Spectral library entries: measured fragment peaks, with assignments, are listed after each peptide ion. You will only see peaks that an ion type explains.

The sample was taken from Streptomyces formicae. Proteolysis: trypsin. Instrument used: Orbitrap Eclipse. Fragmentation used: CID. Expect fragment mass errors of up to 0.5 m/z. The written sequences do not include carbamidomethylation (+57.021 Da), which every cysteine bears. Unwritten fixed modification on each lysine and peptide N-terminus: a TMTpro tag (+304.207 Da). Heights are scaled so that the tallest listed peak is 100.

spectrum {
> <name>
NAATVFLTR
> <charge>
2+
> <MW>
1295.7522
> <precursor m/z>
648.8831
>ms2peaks
    m/z: 372.24; int: 36; ion: y3-NH3+
    m/z: 419.11; int: 21; ion: b1+
    m/z: 490.24; int: 18; ion: b2+
    m/z: 536.35; int: 17; ion: y4+
    m/z: 639.86; int: 100; ion: precursor-H2O++
    m/z: 761.43; int: 52; ion: b5+
    m/z: 807.40; int: 28; ion: y7+
    m/z: 878.52; int: 39; ion: y8+
    m/z: 908.48; int: 54; ion: b6+
    m/z: 1021.55; int: 39; ion: b7+
    m/z: 1122.65; int: 41; ion: b8+
}
Estimated confidence: 99%